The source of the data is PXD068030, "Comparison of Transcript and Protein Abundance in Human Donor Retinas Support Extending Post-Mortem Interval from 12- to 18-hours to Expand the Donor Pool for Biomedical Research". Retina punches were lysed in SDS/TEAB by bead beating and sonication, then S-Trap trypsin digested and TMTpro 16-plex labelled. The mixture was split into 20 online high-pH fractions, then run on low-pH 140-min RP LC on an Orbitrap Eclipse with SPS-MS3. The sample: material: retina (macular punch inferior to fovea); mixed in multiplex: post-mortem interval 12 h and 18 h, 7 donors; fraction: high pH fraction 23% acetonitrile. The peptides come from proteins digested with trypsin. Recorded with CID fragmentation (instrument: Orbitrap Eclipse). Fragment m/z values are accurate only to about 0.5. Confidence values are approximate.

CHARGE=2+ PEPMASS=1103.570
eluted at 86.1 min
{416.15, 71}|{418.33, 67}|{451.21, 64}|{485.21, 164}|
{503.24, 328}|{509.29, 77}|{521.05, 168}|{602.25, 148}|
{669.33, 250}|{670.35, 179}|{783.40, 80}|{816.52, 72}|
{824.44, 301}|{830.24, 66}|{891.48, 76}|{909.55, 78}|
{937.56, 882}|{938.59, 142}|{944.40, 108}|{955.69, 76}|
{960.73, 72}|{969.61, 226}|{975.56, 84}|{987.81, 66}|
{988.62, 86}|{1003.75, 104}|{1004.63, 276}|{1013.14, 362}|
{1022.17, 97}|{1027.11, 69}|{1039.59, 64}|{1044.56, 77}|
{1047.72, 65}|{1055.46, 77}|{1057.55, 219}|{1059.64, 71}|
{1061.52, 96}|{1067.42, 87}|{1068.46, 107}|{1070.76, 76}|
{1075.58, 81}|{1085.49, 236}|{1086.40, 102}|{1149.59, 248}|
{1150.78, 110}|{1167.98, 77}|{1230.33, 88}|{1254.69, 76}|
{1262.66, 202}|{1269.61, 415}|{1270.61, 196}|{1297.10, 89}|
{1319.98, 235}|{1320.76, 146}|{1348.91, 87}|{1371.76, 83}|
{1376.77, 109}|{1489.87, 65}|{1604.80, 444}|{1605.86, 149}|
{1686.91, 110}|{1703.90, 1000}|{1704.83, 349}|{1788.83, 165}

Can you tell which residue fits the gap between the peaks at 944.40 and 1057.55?
The residue matching the gap of 113.15 is leucine or isoleucine (L/I), residue mass 113.08.

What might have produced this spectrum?
[TMTpro]-IYNEIPDINLDVPHSY - 99%

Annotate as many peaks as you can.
[(418.33, "b1"), (485.21, "y4-H2O"), (503.24, "y4"), (602.25, "y5"), (824.44, "b4"), (909.55, "a5"), (937.56, "b5"), (938.59, "b5 isotope"), (944.40, "y8"), (969.61, "b14++"), (1013.14, "b15++"), (1039.59, "y9-H2O"), (1057.55, "y9"), (1149.59, "b7"), (1150.78, "b7 isotope"), (1262.66, "b8"), (1269.61, "y11"), (1270.61, "y11 isotope"), (1376.77, "b9"), (1489.87, "b10"), (1604.80, "b11"), (1605.86, "b11 isotope"), (1686.91, "b12-NH3"), (1703.90, "b12"), (1704.83, "b12 isotope"), (1788.83, "y15")]

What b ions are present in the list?
b1, b4, b5, b7, b8, b9, b10, b11, b12, b14 and b15.

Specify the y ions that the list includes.
y4, y5, y8, y9, y11 and y15.